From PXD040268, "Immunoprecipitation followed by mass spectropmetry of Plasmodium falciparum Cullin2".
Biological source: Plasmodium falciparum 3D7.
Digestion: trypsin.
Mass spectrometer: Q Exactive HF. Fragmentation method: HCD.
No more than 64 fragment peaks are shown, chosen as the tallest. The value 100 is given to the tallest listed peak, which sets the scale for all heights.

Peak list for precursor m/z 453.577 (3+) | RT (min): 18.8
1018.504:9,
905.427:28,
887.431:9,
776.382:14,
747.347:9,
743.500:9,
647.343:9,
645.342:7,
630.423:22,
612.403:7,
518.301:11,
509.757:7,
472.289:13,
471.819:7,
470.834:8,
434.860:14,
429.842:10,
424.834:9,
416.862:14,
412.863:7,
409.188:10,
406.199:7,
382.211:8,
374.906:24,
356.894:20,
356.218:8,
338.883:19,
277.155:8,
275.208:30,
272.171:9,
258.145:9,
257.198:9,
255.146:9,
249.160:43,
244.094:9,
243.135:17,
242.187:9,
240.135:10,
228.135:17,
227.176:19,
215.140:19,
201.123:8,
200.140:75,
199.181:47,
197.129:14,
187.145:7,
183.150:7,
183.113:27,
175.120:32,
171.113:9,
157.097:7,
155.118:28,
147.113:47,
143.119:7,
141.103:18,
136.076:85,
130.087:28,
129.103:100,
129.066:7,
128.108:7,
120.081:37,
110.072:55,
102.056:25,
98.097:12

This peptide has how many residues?
Residue count: 11.

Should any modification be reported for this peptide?
The answer is no.

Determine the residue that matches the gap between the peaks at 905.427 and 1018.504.
Gap 113.077: leucine or isoleucine (L/I), residue mass 113.084.

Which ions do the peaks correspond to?
y1 +K 147.11, y2 +K 275.21, y4 +NE 518.30, y5 +E 647.34, y6 +E 776.38, y7 +E 905.43, y8 +L 1018.50, y8++ 509.76, b2 +NI 228.14, y1-H2O 129.10, y1-NH3 130.09, y2-H2O 257.20, a2 200.14, internal LLE 356.22, E immonium 102.06

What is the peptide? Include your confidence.
1. NILLEEENEKK - 99%